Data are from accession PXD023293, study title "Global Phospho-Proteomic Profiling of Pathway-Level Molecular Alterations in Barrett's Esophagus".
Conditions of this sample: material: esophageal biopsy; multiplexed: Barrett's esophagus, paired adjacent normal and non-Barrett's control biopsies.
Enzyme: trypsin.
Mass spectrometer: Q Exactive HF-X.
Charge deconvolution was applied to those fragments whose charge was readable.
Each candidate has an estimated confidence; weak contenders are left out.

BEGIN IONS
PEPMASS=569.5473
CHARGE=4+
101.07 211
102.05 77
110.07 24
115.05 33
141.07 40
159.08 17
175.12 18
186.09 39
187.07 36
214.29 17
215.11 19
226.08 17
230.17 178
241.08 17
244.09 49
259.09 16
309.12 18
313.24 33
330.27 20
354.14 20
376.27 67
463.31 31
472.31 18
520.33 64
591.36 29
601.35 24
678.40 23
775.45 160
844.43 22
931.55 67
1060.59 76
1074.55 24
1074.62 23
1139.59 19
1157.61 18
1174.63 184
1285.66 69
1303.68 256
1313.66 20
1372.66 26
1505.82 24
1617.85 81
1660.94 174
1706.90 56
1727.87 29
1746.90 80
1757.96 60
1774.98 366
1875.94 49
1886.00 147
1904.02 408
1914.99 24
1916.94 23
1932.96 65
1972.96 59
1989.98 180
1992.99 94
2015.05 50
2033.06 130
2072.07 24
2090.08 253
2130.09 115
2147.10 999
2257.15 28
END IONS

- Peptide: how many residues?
  Residues: 18.

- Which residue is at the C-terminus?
  Lysine [K].

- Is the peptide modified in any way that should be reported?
  Yes, as follows: a TMT 6/10/11-plex tag on K8 and a TMT 6/10/11-plex tag on K18.

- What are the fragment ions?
  - 2147.10: y(16)
- 1904.02: y(13)
- 1774.98: y(12)
- 1303.68: y(10)
- 2090.08: y(15)
- 101.07: a(2)
- 1174.63: y(9)
- 230.17: cleaved tag
- 1660.94: y(11)
- 775.45: y(6)
- 1886.00: y(13)-H2O
- 2033.06: y(14)
- 2130.09: y(16)-NH3
- 102.05: immonium E
- 1060.59: y(8)
- 1285.66: y(10)-H2O
- 931.55: y(7)
- 376.27: y(1)
- 520.33: y(3)
- 1757.96: y(12)-NH3
- 2015.05: y(14)-H2O
- 244.09: internal-EN
- 141.07: internal-SA-H2O
- 186.09: b(3)
- 187.07: internal-GE
- 115.05: internal-GG
- 463.31: y(2)
- 591.36: y(4)
- 2072.07: y(15)-H2O
- 601.35: internal-ENK(tmt)
- 678.40: y(5)
- 354.14: b(5)-H2O
- 1157.61: y(9)-NH3
- 472.31: internal-NK(tmt)
- 241.08: internal-EE-H2O
- 159.08: internal-SA
- 226.08: internal-EN-H2O
- 259.09: internal-EE

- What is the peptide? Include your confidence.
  {"GAGGEENK(tmt)ENERPSAGSK(tmt)": "confident, 99%"}

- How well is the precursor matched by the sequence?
  Theory gives m/z 569.5474; the error is then -0.2 ppm.